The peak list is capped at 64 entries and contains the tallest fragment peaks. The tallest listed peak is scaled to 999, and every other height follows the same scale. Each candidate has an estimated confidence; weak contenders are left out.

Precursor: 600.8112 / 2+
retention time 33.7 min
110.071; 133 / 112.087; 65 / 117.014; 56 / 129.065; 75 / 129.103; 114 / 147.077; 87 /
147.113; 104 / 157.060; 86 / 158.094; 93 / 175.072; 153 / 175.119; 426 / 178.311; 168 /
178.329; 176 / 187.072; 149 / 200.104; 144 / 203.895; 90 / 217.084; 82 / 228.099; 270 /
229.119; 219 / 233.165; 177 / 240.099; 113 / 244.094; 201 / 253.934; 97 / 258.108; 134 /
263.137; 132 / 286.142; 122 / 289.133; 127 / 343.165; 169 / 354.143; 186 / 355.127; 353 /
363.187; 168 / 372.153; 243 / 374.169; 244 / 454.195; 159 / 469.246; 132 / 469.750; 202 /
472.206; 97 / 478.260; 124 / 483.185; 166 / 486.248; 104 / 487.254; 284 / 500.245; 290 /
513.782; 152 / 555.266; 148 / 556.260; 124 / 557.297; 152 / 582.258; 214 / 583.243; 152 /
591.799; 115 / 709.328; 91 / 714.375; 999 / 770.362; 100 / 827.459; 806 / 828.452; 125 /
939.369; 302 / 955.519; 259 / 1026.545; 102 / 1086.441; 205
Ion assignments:
m/z 175.119: y1
m/z 363.187: y3
m/z 500.245: y4
m/z 714.375: y6
m/z 827.459: y7
m/z 955.519: y8
m/z 478.260: y8++
m/z 1026.545: y9
m/z 513.782: y9++
m/z 557.297: y10++
m/z 175.072: b2
m/z 374.169: b4
m/z 487.254: b5
m/z 158.094: y1-NH3
m/z 469.750: y8-NH3++
m/z 157.060: b2-H2O
m/z 228.099: b3-H2O
m/z 469.246: b5-H2O
m/z 147.077: a2
m/z 591.799: p-H2O++
m/z 200.104: internal AQ
m/z 110.071: immonium H
m/z 112.087: immonium R-NH3
Candidate sequences:
1. SSAQLITHMGR: 0.99
Modified residues: none
Precursor mass error: -0.2 ppm
Intensity explained: 51%
Bond coverage: 8 of 10
Neutral mass: 1199.608 Da
Order taken from the database: I6-T7, M9-G10

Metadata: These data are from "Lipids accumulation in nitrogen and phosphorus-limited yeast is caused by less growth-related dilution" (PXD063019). The study's record names Yarrowia lipolytica and Rhodotorula toruloides. Experimental condition: strain: IFO0880; material: cells; method: label-free data-dependent acquisition, Orbitrap Fusion Lumos. Enzyme used for proteolysis: trypsin. Frag. method: HCD.